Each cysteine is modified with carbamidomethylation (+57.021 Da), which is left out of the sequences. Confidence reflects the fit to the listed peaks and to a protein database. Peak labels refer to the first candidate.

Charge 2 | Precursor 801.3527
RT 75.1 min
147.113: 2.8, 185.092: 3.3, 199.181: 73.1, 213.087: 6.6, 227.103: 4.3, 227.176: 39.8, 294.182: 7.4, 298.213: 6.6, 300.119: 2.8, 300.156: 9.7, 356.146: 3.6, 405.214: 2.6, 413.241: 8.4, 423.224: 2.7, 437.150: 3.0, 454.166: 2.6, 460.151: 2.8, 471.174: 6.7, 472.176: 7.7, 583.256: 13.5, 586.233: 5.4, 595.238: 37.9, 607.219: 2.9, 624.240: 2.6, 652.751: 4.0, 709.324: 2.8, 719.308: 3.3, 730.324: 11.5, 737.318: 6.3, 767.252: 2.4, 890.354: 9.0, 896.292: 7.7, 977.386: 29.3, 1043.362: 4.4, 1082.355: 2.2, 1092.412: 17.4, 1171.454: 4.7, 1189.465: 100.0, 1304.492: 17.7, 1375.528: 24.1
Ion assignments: 147.113 y1 +K, 294.182 y2 +F, 423.224 y3 +E, 583.256 y4 +C, 730.324 y5 +F, 890.354 y6 +C, 977.386 y7 +S, 1092.412 y8 +D, 1189.465 y9 +P, 595.238 y9^2, 1304.492 y10 +D, 652.751 y10^2, 1375.528 y11 +A, 227.176 b2 +LL, 298.213 b3 +A, 413.241 b4 +D, 405.214 y3-H2O, 1171.454 y9-H2O, 586.233 y9-H2O^2, 199.181 a2, 185.092 int(DP-CO), 213.087 int(DP), 300.119 int(PDS), 300.156 int(LAD), 437.150 int(FCE), 460.151 int(PDSC), 607.219 int(PDSCF), 767.252 int(PDSCFC)
Best candidate: LLADPDSCFCEFK
Conf.: confident, 99%
Molecular formula: C70H104N16O23S2
Precursor mass error: +0.4 ppm
Intensity explained: 89%
Organism: Pisum sativum
Neutral mass: 1600.691 Da

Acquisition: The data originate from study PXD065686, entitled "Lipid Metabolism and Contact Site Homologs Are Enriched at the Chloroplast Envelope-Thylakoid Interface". Derived from Lathyrus oleraceus. Cleavage enzyme: trypsin. MS/MS acquired on Orbitrap Eclipse.